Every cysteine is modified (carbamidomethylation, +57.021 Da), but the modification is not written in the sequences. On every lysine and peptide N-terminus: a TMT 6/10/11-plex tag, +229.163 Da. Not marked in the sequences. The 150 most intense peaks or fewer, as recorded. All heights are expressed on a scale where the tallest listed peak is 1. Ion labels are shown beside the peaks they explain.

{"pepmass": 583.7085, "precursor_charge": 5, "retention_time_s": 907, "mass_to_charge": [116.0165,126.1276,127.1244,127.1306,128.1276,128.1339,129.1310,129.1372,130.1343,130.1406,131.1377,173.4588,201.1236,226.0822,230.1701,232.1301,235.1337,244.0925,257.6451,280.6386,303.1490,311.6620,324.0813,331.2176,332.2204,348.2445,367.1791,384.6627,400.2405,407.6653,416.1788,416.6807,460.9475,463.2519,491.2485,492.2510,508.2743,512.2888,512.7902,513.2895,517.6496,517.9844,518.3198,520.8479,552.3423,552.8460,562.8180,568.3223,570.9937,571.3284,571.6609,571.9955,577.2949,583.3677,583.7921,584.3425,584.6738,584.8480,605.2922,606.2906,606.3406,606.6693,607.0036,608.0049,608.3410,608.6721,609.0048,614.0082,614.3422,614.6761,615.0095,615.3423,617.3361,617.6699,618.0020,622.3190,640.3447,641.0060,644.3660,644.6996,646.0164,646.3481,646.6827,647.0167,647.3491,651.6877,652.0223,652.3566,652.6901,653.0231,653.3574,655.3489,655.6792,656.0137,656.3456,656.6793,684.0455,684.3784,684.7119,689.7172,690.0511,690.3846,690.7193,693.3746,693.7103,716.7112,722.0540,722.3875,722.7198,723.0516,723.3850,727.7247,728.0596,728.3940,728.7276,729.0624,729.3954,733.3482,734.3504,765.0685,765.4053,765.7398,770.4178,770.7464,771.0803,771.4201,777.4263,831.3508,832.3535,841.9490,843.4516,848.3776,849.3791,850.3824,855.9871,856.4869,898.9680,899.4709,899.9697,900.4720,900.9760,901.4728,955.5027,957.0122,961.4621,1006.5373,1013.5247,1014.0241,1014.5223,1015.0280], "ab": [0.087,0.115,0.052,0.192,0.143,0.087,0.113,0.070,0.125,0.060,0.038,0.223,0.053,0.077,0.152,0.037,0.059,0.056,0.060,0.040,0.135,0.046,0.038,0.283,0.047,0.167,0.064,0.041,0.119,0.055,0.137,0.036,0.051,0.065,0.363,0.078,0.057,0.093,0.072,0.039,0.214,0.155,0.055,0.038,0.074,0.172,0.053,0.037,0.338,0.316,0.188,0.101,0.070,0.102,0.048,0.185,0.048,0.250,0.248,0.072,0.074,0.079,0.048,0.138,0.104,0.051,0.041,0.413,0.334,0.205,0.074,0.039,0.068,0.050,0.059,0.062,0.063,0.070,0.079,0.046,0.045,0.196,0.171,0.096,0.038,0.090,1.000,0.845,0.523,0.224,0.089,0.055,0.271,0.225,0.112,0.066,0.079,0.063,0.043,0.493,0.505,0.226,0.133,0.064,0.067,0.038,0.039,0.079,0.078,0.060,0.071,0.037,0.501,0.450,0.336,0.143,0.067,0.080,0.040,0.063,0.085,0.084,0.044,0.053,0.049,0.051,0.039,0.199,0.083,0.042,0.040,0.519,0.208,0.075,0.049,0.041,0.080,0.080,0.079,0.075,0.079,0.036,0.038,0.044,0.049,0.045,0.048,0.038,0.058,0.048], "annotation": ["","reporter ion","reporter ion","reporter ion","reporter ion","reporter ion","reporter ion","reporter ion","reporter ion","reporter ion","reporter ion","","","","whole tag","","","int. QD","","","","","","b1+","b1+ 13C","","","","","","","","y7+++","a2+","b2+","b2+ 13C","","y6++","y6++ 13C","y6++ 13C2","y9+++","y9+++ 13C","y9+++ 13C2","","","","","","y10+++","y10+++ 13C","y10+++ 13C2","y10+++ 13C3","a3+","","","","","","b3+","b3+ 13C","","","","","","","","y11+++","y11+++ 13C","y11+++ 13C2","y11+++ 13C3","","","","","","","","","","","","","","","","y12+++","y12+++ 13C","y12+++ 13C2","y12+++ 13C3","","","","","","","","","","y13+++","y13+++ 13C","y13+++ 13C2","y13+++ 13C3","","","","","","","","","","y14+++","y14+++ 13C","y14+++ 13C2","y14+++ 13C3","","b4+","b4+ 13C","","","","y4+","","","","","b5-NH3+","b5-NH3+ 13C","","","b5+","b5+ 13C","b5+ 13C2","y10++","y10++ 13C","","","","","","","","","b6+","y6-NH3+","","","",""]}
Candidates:
* TCNQDLNECGLKPRPCKH | 99%
PTMs: only the fixed ones | Formula: C113[13C]12H207N34[15N]3O36S3 | Monoisotopic mass: 2913.4980 Da | Intensity explained: 63% | Cleavages seen: 12 of 17 | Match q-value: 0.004 | Protein match: Nephronectin (NPNT, Q6UXI9) | Residues: 85-102 | Protein's organism: Homo sapiens | Measured neutral mass: 2913.506 Da | Termini: one end was not made by the enzyme

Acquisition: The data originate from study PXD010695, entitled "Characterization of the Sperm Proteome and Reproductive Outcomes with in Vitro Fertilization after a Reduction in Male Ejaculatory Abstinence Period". Sample source (organism): Homo sapiens. The study asks why semen from a short ejaculatory abstinence gives better sperm quality and IVF outcomes. Normal men gave a semen sample after 3–7 days of abstinence and a second one after 1–3 hours, and sperm proteomes and protein lysine modifications were compared between the two abstinence periods. Proteolysis: trypsin. MS2 spectra: HCD, acquired on Orbitrap Fusion.